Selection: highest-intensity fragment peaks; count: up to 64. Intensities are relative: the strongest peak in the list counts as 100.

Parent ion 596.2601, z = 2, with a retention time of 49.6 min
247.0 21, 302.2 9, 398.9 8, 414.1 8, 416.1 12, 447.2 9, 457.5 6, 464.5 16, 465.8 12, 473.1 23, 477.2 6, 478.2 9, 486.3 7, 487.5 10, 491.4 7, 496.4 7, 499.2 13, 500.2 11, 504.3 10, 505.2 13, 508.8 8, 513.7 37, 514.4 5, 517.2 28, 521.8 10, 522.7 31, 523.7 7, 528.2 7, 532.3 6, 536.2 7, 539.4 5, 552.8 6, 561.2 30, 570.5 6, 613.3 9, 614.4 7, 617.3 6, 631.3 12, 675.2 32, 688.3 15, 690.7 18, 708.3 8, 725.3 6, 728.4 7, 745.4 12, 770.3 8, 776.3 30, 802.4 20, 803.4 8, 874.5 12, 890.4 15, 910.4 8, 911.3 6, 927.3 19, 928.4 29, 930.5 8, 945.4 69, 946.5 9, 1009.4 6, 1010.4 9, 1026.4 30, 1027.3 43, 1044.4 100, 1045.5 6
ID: SDVNTNNEAVE (99%)
Mods: none; Chemical formula: C46H74N14O23; Precursor error: +0.4 ppm; Matched intensity: 51%; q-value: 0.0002; Source protein: Polyadenylate-binding protein, cytoplasmic and nuclear (pab1, P31209); Residues: 16-26; Observed mass: 1190.506 Da; Order taken from the database: S1-V3
Peak labels: y2 at 247.0, b3 at 302.2, b4 at 416.1, y4 at 447.2, b5-H2O at 499.2, b5 at 517.2, y5 at 561.2, b6-H2O at 613.3, b6 at 631.3, y6 at 675.2, y7 at 776.3, b8 at 874.5, y8 at 890.4, b9-H2O at 927.3, b9-NH3 at 928.4, b9 at 945.4, b9 iso1 at 946.5, b10-H2O at 1026.4, b10 at 1044.4, b10 iso1 at 1045.5

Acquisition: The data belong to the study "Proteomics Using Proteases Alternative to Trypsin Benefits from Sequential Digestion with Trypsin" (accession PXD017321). Sample source (organism): Schizosaccharomyces pombe OY26. Recorded for this sample: strain: oy26; material: whole cell lysate; extract: in-gel digest with GluC. The protease here was Glu-C. Setup: LTQ Orbitrap Elite, CID. MS2 resolution: low (0.5 m/z tolerance).